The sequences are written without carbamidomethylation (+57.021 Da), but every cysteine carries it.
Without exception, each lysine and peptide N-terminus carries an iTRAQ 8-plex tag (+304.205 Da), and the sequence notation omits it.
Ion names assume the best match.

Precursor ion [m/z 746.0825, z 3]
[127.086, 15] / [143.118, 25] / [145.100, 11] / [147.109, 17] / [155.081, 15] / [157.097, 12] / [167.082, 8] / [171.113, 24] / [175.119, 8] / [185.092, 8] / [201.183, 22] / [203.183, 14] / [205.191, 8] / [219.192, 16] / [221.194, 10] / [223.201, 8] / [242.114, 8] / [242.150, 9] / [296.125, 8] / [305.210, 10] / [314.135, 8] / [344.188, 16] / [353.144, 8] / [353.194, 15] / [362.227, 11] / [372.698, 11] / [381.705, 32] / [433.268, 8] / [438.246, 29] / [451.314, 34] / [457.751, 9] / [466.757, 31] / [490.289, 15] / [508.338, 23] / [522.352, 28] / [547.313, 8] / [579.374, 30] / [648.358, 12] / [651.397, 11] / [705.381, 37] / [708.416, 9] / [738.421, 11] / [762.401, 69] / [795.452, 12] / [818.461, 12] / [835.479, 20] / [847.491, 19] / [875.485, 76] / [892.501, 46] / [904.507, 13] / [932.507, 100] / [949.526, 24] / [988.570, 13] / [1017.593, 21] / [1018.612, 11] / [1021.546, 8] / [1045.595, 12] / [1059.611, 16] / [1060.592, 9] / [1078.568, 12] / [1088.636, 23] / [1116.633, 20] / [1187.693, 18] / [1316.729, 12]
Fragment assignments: none made
Match: unidentified
Observed mass: 2235.226 Da

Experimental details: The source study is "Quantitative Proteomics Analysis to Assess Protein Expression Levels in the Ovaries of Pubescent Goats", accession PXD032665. The sample was prepared from Capra hircus. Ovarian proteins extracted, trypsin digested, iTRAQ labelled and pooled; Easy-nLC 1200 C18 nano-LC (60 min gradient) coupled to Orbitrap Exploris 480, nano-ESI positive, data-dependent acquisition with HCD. Sample conditions: strain: Anhui white goat; material: ovary; itraq mix: prepubertal and pubertal ovaries. The protease used was trypsin.